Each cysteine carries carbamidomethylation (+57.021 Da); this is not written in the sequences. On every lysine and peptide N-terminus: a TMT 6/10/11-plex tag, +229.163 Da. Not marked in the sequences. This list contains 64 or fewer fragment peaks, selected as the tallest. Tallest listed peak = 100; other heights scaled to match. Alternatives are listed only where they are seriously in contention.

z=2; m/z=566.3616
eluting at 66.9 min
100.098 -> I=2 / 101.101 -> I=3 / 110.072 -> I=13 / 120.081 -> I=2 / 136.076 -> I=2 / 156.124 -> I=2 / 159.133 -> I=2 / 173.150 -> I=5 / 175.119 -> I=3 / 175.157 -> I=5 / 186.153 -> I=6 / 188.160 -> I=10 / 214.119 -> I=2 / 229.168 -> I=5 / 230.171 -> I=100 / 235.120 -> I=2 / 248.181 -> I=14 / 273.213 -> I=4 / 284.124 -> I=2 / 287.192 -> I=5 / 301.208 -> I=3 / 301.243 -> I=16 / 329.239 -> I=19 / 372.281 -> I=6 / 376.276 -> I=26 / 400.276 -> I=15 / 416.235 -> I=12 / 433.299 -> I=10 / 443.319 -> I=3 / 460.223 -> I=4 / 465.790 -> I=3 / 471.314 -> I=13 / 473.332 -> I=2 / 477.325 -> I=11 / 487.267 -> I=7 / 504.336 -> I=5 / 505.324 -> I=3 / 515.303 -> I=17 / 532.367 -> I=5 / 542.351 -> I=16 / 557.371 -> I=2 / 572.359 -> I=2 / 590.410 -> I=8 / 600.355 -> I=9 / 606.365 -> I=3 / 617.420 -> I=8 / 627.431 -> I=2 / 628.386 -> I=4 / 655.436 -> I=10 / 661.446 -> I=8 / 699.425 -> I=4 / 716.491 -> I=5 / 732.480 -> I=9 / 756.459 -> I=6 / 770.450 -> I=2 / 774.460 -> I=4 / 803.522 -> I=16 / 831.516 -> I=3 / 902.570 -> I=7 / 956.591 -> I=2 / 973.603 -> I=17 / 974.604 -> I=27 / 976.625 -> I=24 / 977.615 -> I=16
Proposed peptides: {"ADALVGK": 0.99}
Modifications: only the fixed ones; Molecular formula: C45[13C]8H92N10[15N]2O14; Theoretical neutral mass: 1130.7065 Da; Backbone bonds with an ion: 5 of 6; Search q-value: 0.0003; Observed mass: 1130.709 Da
Peak annotations: {"376.276": "y1", "433.299": "y2", "532.367": "y3", "716.491": "y5", "831.516": "y6", "301.208": "b1", "416.235": "b2", "600.355": "b4", "699.425": "b5", "273.213": "a1", "572.359": "a4", "230.171": "whole tag"}
Apparently also in the isolation window: VAAALTK, 2+, precursor 566.38. Ions: b2 400.276, b3 471.314, y2 477.325, b4 542.351, y3 590.410, b5 655.436, y4 661.446, y5 732.480, y6 803.522

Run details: The sample derives from Bos taurus. Conditions of this sample: material: serum. Digestion enzyme: trypsin. Instrument of acquisition: Q Exactive.